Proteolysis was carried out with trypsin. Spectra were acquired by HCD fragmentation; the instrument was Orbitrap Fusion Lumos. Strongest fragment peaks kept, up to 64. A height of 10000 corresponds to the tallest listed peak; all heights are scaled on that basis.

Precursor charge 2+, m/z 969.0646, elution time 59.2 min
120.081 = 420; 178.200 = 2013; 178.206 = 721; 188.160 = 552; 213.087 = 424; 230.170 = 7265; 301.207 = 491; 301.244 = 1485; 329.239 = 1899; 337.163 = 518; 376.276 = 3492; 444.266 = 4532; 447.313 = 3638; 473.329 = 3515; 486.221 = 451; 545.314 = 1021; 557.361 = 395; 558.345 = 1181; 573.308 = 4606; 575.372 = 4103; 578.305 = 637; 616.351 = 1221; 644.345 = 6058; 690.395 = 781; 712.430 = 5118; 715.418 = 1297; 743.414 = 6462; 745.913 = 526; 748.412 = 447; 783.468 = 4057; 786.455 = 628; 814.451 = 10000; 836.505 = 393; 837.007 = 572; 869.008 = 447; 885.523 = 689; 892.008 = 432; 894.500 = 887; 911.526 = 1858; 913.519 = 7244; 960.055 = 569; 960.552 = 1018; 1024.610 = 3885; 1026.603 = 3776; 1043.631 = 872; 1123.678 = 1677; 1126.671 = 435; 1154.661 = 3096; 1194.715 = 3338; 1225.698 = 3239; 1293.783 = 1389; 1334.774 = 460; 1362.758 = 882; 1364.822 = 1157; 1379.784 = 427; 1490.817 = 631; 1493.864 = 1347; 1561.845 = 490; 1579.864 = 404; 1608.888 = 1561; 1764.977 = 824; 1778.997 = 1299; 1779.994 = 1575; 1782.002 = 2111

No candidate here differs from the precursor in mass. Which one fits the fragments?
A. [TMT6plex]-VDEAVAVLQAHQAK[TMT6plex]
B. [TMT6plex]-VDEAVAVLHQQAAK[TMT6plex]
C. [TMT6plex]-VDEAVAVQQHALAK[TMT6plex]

A, [TMT6plex]-VDEAVAVLQAHQAK[TMT6plex]. For the b and y ions, the match counts are 27 for A, 21 for B and 19 for C.

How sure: 99%
Labelled peaks: whole tag = 230.170 | a1 = 301.244 | b1 = 329.239 | internal-QAH = 337.163 | y1 = 376.276 | b2 = 444.266 | y2 = 447.313 | a3 = 545.314 | y3-H2O = 557.361 | y3-NH3 = 558.345 | b3 = 573.308 | y3 = 575.372 | a4 = 616.351 | b4 = 644.345 | y4 = 712.430 | a5 = 715.418 | b5 = 743.414 | b12^2 = 745.913 | y5 = 783.468 | a6 = 786.455 | b6 = 814.451 | a7 = 885.523 | y6-NH3 = 894.500 | y6 = 911.526 | b7 = 913.519 | precursor-H2O^2 = 960.055 | precursor-NH3^2 = 960.552 | y7 = 1024.610 | b8 = 1026.603 | y8 = 1123.678 | a9 = 1126.671 | b9 = 1154.661 | y9 = 1194.715 | b10 = 1225.698 | y10 = 1293.783 | b11 = 1362.758 | y11 = 1364.822 | b12 = 1490.817 | y12 = 1493.864 | b13 = 1561.845 | y13 = 1608.888